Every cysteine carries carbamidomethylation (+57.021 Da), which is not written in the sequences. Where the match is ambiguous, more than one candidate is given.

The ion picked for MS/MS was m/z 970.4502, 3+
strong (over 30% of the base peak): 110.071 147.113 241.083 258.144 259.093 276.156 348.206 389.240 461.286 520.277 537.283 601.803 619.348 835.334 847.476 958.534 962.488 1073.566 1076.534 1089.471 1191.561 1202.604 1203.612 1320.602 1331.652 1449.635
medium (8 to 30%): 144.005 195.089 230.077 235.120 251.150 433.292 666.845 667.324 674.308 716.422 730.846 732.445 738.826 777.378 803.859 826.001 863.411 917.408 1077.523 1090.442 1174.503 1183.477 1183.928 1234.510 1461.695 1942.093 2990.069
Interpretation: IPHIPGTLEDEEEEEDNDDIVMLEK
Conf.: confident
Next best: none found
PTMs: none
Monoisotopic mass: 2908.3172 Da
Explained intensity: 74%
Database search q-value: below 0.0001
From protein: Lon protease homolog 2, peroxisomal (Lonp2, Q9DBN5)
Protein's organism: Mus musculus
Precursor neutral mass: 2908.329 Da
Order not shown by the fragments: I1-H3, P5-T7, L8-E9
Labelled peaks: 147.113 (y1), 276.156 (y2), 389.240 (y3), 520.277 (y4), 619.348 (y5), 732.445 (y6), 962.488 (y8), 1076.534 (y9), 1191.561 (y10), 1320.602 (y11), 1449.635 (y12), 348.206 (b3), 461.286 (b4), 716.422 (b7), 958.534 (b9), 1073.566 (b10), 537.283 (b10++), 1202.604 (b11), 601.803 (b11++), 1331.652 (b12), 730.846 (b13++), 917.408 (b16++), 1089.471 (b19++), 258.144 (y2-H2O), 433.292 (a4), 230.077 (internal DN), 235.120 (internal PH), 241.083 (internal EE-H2O), 251.150 (internal HI), 259.093 (internal EE), 110.071 (Imm-H), 1203.612 (b11 isotope)

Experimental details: In terms of species, the sample is from Mus musculus. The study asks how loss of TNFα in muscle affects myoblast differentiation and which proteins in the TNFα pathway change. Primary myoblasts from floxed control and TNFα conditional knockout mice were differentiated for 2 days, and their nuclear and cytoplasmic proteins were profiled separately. Experimental condition: material: primary myoblasts; genotype: floxed control (Tnf flox); time: 2 days differentiation; extract: cytoplasmic protein fraction. The digest was prepared with trypsin. Setup: Orbitrap Exploris 480, HCD.